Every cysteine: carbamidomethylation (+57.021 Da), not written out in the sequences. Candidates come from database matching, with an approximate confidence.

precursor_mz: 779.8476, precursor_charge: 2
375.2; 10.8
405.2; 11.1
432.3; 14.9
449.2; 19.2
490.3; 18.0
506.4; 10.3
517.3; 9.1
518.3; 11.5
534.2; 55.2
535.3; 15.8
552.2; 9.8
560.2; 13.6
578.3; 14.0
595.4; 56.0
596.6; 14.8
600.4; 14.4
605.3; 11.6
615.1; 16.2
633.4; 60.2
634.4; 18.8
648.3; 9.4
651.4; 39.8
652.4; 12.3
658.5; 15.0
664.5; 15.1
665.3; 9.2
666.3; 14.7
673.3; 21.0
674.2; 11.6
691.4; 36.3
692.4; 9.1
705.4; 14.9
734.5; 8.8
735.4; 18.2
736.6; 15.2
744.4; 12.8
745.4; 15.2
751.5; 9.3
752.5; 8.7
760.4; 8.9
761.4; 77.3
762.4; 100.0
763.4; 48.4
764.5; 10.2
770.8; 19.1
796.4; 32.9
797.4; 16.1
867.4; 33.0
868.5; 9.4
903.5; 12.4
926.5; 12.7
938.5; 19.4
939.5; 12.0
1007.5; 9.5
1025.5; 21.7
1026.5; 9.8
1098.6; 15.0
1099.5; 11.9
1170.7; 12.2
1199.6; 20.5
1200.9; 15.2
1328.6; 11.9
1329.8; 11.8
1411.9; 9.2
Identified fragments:
517.3: y5-NH3
534.2: y5
535.3: y5 isotope
600.4: y11²⁺
633.4: y6
634.4: y6 isotope
745.4: b7-H2O
770.8: parent-H2O²⁺
796.4: y7
797.4: y7 isotope
867.4: y8
868.5: y8 isotope
926.5: b8
938.5: y9
939.5: y9 isotope
1007.5: b9-H2O
1025.5: b9
1026.5: b9 isotope
1098.6: y10
1099.5: y10 isotope
1199.6: y11
1328.6: y12
1329.8: y12 isotope
Interpretation: MVETCAAYVSQDGK (confidence 99%)
Modified residues: only the fixed ones; Formula: C64H103N17O24S2; Monoisotopic mass: 1557.6803 Da; Precursor error: +0.2 ppm; Intensity explained: 36%; From protein: Oxidoreductase, FAD/FMN-binding (MXAN_3389, Q1D6Y7); Position in protein: 54-67; Protein's organism: Myxococcus xanthus; Cleavage: one end was not made by the enzyme; Residues the ladder does not order: M1-V2, S10-K14

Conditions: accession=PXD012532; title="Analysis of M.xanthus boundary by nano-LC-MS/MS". Sample species: Myxococcus xanthus DK 1622. Colony cells at interaction zone scraped from CTT agar, sonicated in PBS, reduced/alkylated, filter desalted, trypsin in-solution digest, ZipTip C18; nano-LC C18 (Reprosil) 120 min gradient, LTQ Orbitrap Velos Pro, DDA top10 CID. Recorded for this sample: strain: DK1622; material: colony cells from interaction zone; medium: CTT agar (1.5%); pairing: wild type with wild type (non-boundary); genotype: wild type. The proteins had been digested by trypsin. Data were collected with CID fragmentation on LTQ Orbitrap Velos. Fragment masses are of low resolution, good to about 0.5 m/z.